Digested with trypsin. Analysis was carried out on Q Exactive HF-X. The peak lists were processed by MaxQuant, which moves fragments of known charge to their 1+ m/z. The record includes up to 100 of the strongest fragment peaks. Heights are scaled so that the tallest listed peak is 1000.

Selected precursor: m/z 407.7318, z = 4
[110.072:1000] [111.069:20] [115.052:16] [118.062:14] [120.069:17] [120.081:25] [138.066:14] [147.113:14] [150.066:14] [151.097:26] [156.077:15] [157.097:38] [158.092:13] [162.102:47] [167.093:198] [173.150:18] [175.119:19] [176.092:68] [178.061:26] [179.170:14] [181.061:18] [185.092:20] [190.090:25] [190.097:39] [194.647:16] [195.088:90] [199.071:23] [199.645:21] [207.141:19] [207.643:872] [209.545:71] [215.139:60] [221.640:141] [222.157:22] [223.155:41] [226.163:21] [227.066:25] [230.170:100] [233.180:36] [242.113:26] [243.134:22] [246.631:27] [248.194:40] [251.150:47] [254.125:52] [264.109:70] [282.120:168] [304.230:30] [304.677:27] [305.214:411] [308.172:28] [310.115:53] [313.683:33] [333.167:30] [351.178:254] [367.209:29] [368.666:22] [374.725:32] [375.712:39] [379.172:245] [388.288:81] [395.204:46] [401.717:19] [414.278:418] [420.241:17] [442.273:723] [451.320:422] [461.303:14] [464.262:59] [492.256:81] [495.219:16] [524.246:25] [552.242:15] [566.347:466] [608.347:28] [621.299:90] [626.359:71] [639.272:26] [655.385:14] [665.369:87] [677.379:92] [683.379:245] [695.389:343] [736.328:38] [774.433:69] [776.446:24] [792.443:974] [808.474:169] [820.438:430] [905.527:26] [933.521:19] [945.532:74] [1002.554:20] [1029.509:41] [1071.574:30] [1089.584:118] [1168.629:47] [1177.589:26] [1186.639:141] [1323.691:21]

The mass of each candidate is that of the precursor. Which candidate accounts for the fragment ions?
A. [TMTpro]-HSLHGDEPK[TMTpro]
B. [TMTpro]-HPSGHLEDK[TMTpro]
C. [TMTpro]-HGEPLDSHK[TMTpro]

B, namely [TMTpro]-HPSGHLEDK[TMTpro]. Totals of matched b and y ions: 8 for A, 17 for B and 6 for C.

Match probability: 0.99
Labelled peaks: 110.072 -> imm H, 157.097 -> int(PS-CO), 167.093 -> int(GH-CO), 185.092 -> int(PS), 195.088 -> int(GH), 215.139 -> int(LE-CO), 221.640 -> b1++, 223.155 -> int(HL-CO), 226.163 -> y1++, 242.113 -> int(PSG), 243.134 -> int(LE), 251.150 -> int(HL), 264.109 -> int(SGH-H2O), 282.120 -> int(SGH), 304.677 -> b3-H2O++, 305.214 -> whole tag, 308.172 -> int(GHL), 313.683 -> b3++, 379.172 -> int(PSGH), 395.204 -> int(SGHL), 401.717 -> b5-H2O++, 414.278 -> a1, 442.273 -> b1, 451.320 -> y1, 464.262 -> y5-H2O++, 492.256 -> int(PSGHL), 495.219 -> int(HLED), 566.347 -> y2, 608.347 -> b3-H2O, 621.299 -> int(PSGHLE), 626.359 -> b3, 655.385 -> a4, 665.369 -> b4-H2O, 677.379 -> y3-H2O, 683.379 -> b4, 695.389 -> y3, 792.443 -> a5, 808.474 -> y4, 820.438 -> b5, 905.527 -> a6, 933.521 -> b6, 945.532 -> y5, 1002.554 -> y6, 1071.574 -> y7-H2O, 1089.584 -> y7, 1168.629 -> y8-H2O, 1177.589 -> b8, 1186.639 -> y8